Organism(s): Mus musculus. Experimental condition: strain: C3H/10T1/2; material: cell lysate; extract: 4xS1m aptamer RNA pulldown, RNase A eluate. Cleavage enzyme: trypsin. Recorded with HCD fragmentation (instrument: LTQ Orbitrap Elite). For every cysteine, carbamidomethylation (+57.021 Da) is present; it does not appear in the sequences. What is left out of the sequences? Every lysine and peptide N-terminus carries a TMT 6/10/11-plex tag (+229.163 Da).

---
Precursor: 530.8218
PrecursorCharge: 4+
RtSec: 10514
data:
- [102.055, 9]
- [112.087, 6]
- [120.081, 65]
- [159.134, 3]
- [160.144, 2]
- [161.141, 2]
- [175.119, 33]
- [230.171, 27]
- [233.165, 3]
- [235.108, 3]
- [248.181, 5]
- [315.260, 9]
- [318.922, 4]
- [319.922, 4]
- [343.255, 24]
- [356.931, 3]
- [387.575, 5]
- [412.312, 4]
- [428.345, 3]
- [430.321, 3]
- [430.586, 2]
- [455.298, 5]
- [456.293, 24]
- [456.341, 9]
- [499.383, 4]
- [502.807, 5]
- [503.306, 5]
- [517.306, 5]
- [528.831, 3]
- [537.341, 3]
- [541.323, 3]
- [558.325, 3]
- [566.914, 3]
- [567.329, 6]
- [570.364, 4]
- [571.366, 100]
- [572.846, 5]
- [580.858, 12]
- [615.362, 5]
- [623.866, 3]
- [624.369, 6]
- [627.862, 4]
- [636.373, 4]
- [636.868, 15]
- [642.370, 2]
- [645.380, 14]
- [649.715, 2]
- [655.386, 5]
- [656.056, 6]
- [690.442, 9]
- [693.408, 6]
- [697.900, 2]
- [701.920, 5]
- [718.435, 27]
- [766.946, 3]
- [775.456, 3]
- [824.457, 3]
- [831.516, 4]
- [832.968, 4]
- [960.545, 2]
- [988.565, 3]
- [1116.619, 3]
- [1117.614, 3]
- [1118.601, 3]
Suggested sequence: LIDFLESGKTNLRR (firm, 99%)
PTMs: only the fixed ones; Elemental formula: C89[13C]8H164N24[15N]2O26; Precursor error: +2.9 ppm; Backbone bonds with an ion: 8 of 13; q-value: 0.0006; Taxon: Mus musculus; Neutral mass: 2119.258 Da; Order not shown by the fragments: G8-R13
Assignments: 175.119 -> y1 +R; 537.341 -> y7(2+); 580.858 -> y8(2+) +S; 387.575 -> y8(3+); 645.380 -> y9(2+) +E; 430.586 -> y9(3+); 701.920 -> y10(2+) +L; 775.456 -> y11(2+) +F; 517.306 -> y11(3+); 832.968 -> y12(2+) +D; 343.255 -> b1 +L; 456.341 -> b2 +I; 571.366 -> b3 +D; 718.435 -> b4 +F; 831.516 -> b5 +L; 541.323 -> y4-17; 642.370 -> y5-17; 528.831 -> y7-17(2+); 636.373 -> y9-18(2+); 636.868 -> y9-17(2+); 693.408 -> y10-17(2+); 766.946 -> y11-17(2+); 824.457 -> y12-17(2+); 315.260 -> a1; 428.345 -> a2; 690.442 -> a4; 102.055 -> E immonium; 112.087 -> R-17 immonium; 120.081 -> F immonium; 230.171 -> cleaved tag